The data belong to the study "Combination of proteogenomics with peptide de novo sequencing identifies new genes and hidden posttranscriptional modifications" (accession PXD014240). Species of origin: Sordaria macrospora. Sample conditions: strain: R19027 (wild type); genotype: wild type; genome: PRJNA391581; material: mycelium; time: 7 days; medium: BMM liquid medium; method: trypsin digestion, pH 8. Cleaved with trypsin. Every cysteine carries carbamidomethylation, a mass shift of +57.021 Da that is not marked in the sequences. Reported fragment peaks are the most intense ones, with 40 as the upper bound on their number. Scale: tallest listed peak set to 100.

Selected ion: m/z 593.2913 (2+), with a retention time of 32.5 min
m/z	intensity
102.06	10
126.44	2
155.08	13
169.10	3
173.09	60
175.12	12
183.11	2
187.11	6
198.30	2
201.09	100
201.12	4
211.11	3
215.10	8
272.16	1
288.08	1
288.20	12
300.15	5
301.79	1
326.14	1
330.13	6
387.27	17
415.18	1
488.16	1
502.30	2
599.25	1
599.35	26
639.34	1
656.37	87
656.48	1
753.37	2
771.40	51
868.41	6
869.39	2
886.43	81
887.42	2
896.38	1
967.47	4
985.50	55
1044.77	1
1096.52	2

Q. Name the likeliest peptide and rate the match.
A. AEVDDGPDVLR, probability 99%

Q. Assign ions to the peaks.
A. b(2) = 201.09; y(6) = 656.37; y(8) = 886.43; a(2) = 173.09; y(9) = 985.50; y(7) = 771.40; y(5) = 599.35; y(3) = 387.27; int(GP) = 155.08; y(2) = 288.20; y(1) = 175.12; imm(E) = 102.06; int(VD) = 215.10; int(VDD) = 330.13; y(8)-18 = 868.41; int(VD-28) = 187.11; b(3) = 300.15; y(8)-17 = 869.39; y(4) = 502.30; y(10)-18 = 1096.52; y(6)-17 = 639.34; b(4) = 415.18; a(3) = 272.16; int(DDG) = 288.08

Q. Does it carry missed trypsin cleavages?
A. Zero missed sites.

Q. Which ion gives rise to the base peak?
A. m/z 201.09 = b(2); the first 2 residues (AE), charge 1+.